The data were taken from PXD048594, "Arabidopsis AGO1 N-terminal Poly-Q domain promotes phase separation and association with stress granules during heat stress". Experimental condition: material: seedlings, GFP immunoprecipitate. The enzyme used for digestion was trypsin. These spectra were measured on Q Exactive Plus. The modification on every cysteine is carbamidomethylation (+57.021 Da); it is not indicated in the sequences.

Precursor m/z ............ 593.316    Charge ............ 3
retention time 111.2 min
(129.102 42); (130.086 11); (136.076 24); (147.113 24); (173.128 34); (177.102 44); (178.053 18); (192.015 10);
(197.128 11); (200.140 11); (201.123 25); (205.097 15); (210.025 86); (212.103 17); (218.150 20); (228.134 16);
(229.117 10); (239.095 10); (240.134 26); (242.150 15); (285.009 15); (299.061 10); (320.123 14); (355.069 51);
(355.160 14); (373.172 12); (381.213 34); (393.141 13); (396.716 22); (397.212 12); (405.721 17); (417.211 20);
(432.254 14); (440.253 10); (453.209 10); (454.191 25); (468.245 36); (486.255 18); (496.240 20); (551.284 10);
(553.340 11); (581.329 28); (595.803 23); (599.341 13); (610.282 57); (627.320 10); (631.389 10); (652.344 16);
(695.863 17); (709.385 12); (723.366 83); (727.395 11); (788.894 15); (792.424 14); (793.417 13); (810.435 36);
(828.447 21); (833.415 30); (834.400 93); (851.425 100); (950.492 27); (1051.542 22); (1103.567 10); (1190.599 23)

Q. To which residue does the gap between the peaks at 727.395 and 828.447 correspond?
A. The separation is 101.052, consistent with threonine (T) at residue mass 101.048.

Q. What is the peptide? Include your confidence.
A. EKDILQTVQLNDYAK (99%)

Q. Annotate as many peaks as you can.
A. 147.11 = y1; 218.15 = y2; 381.21 = y3; 496.24 = y4; 610.28 = y5; 723.37 = y6; 851.43 = y7; 950.49 = y8; 1051.54 = y9; 373.17 = b3; 486.26 = b4; 599.34 = b5; 727.40 = b6; 828.45 = b7; 129.10 = y1-H2O; 130.09 = y1-NH3; 200.14 = y2-H2O; 201.12 = y2-NH3; 833.42 = y7-H2O; 834.40 = y7-NH3; 417.21 = y7-H2O²⁺; 240.13 = b2-H2O; 355.16 = b3-H2O; 468.25 = b4-H2O; 581.33 = b5-H2O; 709.39 = b6-H2O; 810.44 = b7-H2O; 405.72 = b7-H2O²⁺; 228.13 = int VQ; 229.12 = int DI; 242.15 = int LQ; 393.14 = int NDY; 136.08 = immonium Y